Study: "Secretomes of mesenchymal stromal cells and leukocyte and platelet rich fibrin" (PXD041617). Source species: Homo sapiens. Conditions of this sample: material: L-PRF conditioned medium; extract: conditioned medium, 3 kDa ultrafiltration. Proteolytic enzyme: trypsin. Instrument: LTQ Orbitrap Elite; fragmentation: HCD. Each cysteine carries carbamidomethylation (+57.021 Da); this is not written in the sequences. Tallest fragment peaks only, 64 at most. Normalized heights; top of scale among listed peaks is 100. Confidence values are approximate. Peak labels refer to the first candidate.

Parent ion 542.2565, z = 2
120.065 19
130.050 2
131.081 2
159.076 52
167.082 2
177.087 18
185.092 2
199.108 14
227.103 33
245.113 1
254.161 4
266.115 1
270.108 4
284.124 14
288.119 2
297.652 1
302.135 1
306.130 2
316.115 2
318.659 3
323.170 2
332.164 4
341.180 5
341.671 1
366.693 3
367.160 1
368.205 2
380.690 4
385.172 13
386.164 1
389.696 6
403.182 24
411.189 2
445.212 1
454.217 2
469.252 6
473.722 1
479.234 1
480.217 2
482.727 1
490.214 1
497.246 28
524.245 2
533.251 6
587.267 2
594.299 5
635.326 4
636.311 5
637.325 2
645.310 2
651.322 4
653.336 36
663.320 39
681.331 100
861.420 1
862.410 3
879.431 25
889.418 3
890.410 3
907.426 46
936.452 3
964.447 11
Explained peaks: 681.331 [b7], 159.076 [y2-H2O], 907.426 [b9], 663.320 [b7-H2O], 653.336 [a7], 227.103 [EP internal], 497.246 [b5], 879.431 [a9], 403.182 [y4], 120.065 [y1], 177.087 [y2], 199.108 [EP-CO internal], 284.124 [GEP internal], 385.172 [y4-H2O], 964.447 [b10], 533.251 [parent-H2O++], 469.252 [a5], 389.696 [b8++], 594.299 [b6], 332.164 [b7-H2O++], 380.690 [b8-H2O++], 254.161 [b2], 936.452 [a10], 889.418 [b9-H2O], 454.217 [b9++], 587.267 [y6], 306.130 [y3], 288.119 [y3-H2O], 185.092 [PS internal], 167.082 [PS-H2O internal], 411.189 [EPSP internal], 480.217 [b5-NH3], 368.205 [b4], 445.212 [b9-H2O++], 297.652 [b6++], 266.115 [GEP-H2O internal], 473.722 [b10-H2O++], 482.727 [b10++], 490.214 [y5], 479.234 [b5-H2O]
Top hit: RPGGEPSPEGT - confident, 99%
Molecular formula: C44H70N14O18
Theoretical neutral mass: 1082.4993 Da
Precursor mass error: -0.7 ppm
Intensity explained: 91%
Cleavages seen: 8 of 10
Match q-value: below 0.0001
Protein's organism: Homo sapiens
Precursor neutral mass: 1082.498 Da
Termini: one end was not made by the enzyme